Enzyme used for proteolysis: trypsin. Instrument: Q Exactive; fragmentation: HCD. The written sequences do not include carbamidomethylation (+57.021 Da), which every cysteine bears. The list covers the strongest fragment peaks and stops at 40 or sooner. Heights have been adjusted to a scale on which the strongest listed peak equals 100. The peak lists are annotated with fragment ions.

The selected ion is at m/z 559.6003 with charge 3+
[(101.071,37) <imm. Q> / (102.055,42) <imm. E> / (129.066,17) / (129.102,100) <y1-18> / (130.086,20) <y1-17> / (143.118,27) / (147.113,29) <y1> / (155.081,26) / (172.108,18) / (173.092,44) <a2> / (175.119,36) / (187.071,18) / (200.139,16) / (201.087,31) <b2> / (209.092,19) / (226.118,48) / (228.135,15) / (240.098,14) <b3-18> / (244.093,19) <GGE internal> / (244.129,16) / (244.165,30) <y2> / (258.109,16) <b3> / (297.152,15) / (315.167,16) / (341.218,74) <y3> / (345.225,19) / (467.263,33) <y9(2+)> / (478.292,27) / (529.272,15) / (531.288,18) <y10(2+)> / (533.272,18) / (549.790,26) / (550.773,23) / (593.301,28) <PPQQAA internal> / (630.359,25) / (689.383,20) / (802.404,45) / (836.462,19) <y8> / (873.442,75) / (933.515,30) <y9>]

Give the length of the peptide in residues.
The peptide is 17 residues long.

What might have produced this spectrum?
  AEGDGGEQPPQQAAPPK (very high)
Likely co-fragmented peptide: DKAGDVADVAR [z=2] - 175.119 is y1; 244.129 is b2; 315.167 is b3; 345.225 is y3; 630.359 is y6; 802.404 is y8; 873.442 is y9